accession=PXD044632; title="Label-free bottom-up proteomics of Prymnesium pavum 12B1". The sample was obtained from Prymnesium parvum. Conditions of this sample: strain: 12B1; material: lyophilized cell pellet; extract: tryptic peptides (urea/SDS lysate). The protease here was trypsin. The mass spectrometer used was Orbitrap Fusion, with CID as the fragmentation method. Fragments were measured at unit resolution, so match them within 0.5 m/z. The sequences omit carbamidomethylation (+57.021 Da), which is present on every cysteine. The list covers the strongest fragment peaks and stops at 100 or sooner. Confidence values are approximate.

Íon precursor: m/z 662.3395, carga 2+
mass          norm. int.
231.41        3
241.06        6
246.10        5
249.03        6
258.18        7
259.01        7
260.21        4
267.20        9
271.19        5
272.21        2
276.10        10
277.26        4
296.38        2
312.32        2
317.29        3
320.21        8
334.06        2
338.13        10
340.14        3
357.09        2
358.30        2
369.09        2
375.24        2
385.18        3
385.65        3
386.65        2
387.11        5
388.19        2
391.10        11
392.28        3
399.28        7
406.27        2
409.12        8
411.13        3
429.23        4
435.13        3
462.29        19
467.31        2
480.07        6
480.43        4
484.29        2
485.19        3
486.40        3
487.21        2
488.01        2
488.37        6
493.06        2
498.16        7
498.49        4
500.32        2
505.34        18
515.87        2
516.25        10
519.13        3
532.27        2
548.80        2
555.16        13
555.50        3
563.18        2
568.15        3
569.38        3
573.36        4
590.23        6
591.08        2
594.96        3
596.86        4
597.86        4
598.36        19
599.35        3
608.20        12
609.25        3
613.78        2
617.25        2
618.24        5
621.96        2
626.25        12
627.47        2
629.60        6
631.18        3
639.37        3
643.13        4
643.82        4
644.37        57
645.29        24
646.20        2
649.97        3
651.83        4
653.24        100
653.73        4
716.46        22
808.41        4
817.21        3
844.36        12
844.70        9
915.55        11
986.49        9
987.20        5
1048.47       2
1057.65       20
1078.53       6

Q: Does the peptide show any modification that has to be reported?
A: No reportable modification.

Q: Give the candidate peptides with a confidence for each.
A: EHAAAQSLQAAAR
Certainty: 99%

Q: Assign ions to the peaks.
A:
246.10: y2
249.03: b2-H2O
267.20: b2
317.29: y3
320.21: b3-H2O
338.13: b3
391.10: b4-H2O
392.28: b4-H2O isotope
409.12: b4
462.29: b5-H2O
516.25: y5
590.23: b6-H2O
591.08: b6-H2O isotope
608.20: b6
609.25: b6 isotope
653.24: p-H2O(2+)
716.46: y7
808.41: b8
844.36: y8
915.55: y9
986.49: y10
1057.65: y11
1078.53: b11

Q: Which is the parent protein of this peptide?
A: PH domain-containing protein (AB1Y20_021745, A0AB34JLH7), residues 336 to 348.